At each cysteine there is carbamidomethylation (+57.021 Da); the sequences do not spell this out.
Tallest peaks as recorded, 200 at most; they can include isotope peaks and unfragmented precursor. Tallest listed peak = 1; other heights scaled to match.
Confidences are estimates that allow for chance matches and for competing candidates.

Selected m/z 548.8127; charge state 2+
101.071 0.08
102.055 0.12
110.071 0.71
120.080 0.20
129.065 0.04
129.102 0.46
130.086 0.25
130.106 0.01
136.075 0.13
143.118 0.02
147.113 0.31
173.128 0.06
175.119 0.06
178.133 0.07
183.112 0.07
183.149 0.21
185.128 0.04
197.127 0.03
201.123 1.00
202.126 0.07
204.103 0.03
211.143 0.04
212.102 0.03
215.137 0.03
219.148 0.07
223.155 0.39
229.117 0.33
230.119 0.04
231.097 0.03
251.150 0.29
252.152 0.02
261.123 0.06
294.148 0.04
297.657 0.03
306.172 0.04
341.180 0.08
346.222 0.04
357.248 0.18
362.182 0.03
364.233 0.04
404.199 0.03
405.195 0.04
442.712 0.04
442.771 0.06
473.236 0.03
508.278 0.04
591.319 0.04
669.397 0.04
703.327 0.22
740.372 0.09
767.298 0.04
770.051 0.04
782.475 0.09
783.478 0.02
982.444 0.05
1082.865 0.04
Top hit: HLLM(+15.99)TQPIK (prob. 95%)
PTMs: oxidation on M4
Theoretical neutral mass: 1095.6111 Da
Precursor mass error: -0.2 ppm
Matched intensity: 45%
Cleavages seen: 4 of 8
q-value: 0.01
Neutral mass: 1095.611 Da
What each peak is: 101.071 -> imm. Q; 110.071 -> imm. H; 129.102 -> y1-H2O; 130.086 -> y1-NH3; 130.106 -> y1-H2O M+1; 147.113 -> y1; 223.155 -> a2; 251.150 -> b2; 252.152 -> b2 M+1; 297.657 -> b5-H2O^2; 346.222 -> b3-H2O; 357.248 -> y3; 362.182 -> b6-NH3^2; 364.233 -> b3; 740.372 -> b6; 782.475 -> y7-CH4SO; 783.478 -> y7-CH4SO M+1

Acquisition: Sample conditions: material: cell pellet. Protease for the digest: trypsin. Which instrument? Q Exactive.